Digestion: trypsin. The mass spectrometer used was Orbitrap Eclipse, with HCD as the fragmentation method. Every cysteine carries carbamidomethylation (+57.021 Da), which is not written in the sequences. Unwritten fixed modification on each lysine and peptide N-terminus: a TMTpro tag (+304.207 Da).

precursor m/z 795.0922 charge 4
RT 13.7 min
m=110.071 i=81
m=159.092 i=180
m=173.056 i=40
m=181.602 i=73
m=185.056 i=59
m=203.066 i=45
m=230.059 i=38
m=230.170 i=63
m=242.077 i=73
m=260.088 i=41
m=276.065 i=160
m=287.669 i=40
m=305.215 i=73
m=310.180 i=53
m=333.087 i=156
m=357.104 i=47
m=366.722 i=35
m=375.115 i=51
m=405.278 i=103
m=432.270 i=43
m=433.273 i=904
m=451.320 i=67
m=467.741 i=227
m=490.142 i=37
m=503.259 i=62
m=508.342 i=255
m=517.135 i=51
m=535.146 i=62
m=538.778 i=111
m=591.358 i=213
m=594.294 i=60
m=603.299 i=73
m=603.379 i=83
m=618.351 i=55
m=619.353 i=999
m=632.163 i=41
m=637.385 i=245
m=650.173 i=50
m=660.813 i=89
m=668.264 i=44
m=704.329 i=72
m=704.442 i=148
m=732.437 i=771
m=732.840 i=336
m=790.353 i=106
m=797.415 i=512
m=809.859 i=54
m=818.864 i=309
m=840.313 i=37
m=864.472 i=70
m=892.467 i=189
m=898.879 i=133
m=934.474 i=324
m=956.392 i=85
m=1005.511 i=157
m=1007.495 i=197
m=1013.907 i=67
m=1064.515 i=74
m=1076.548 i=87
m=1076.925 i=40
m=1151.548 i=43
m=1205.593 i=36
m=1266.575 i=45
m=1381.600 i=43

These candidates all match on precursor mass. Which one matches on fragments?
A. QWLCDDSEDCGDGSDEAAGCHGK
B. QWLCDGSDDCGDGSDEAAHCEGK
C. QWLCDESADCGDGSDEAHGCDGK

Chosen: B (QWLCDGSDDCGDGSDEAAHCEGK). Ion types: b and y; matched: 7 for A, 29 for B and 7 for C.

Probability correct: 99%
Assigned peaks:
110.071 → imm. H
159.092 → imm. W
173.056 → internal DG
185.056 → internal SD-18
203.066 → internal SD
242.077 → internal DGS-18
260.088 → internal DGS
276.065 → internal CD
305.215 → tag ion
333.087 → internal CDG
375.115 → internal DGSD
405.278 → a1
433.273 → b1
451.320 → y1
467.741 → y5(2+)
503.259 → y6(2+)
508.342 → y2
538.778 → y7(2+)
591.358 → a2
594.294 → y8-18(2+)
603.299 → y8(2+)
619.353 → b2
637.385 → y3
660.813 → y9(2+)
704.329 → y10(2+)
704.442 → a3
732.437 → b3
732.840 → y11(2+)
790.353 → y12(2+)
797.415 → y4
809.859 → y13-18(2+)
818.864 → y13(2+)
864.472 → a4
892.467 → b4
898.879 → y14(2+)
934.474 → y5
956.392 → y15(2+)
1005.511 → y6
1007.495 → b5
1013.907 → y16(2+)
1064.515 → b6
1076.548 → y7
1076.925 → y18-18(2+)
1151.548 → b7
1205.593 → y8
1266.575 → b8
1381.600 → b9